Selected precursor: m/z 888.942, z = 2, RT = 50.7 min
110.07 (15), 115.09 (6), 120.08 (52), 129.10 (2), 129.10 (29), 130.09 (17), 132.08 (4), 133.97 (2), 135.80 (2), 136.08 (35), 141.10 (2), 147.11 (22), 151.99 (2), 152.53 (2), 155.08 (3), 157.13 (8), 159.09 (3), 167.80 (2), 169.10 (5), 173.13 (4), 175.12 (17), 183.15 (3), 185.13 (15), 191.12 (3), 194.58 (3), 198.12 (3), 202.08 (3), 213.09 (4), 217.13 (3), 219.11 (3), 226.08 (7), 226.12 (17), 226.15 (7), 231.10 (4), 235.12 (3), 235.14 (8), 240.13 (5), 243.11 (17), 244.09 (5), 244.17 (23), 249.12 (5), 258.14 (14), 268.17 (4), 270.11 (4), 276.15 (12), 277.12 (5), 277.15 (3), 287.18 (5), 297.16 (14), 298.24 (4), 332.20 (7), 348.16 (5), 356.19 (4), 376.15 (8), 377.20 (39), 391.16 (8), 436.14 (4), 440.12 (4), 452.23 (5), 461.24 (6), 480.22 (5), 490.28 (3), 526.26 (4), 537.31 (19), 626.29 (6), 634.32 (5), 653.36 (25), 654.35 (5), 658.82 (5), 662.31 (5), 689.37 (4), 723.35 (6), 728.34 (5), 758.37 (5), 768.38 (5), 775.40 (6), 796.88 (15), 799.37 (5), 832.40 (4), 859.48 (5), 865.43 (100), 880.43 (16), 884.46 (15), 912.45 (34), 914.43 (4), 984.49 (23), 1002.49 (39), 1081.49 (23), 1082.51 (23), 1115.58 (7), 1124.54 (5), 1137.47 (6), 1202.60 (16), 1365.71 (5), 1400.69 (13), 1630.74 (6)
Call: LAFENSLHPDYITEK (very strong)
Formula: C81H121N19O26 | Calculated mass: 1775.8730 Da | Explained intensity: 68% | Backbone bonds with an ion: 13 of 14 | Precursor neutral mass: 1775.869 Da | Residues the ladder does not order: Y11-I12
Marked peaks: 147.11 is y1, 276.15 is y2, 377.20 is y3, 653.36 is y5, 768.38 is y6, 865.43 is y7, 1002.49 is y8, 1115.58 is y9, 1202.60 is y10, 658.82 is y11++, 723.35 is y12++, 796.88 is y13++, 832.40 is y14++, 185.13 is b2, 332.20 is b3, 461.24 is b4, 662.31 is b6, 775.40 is b7, 912.45 is b8, 1124.54 is b10, 1400.69 is b12, 129.10 is y1-H2O, 130.09 is y1-NH3, 258.14 is y2-H2O, 984.49 is y8-H2O, 758.37 is b7-NH3, 157.13 is a2, 634.32 is a6, 884.46 is a8, 880.43 is prec-NH3++, 191.12 is int AF-CO, 202.08 is int NS, 213.09 is int PD, 219.11 is int AF, 226.08 is int EN-H2O, 231.10 is int TE, 235.12 is int HP, 244.09 is int EN, 249.12 is int FE-CO, 277.12 is int FE, 277.15 is int YI, 348.16 is int AFE, 376.15 is int PDY, 391.16 is int FEN, 452.23 is int NSLH, 110.07 is imm. H, 120.08 is imm. F, 136.08 is imm. Y

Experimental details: Species sampled: Homo sapiens. Spectra were acquired by HCD fragmentation.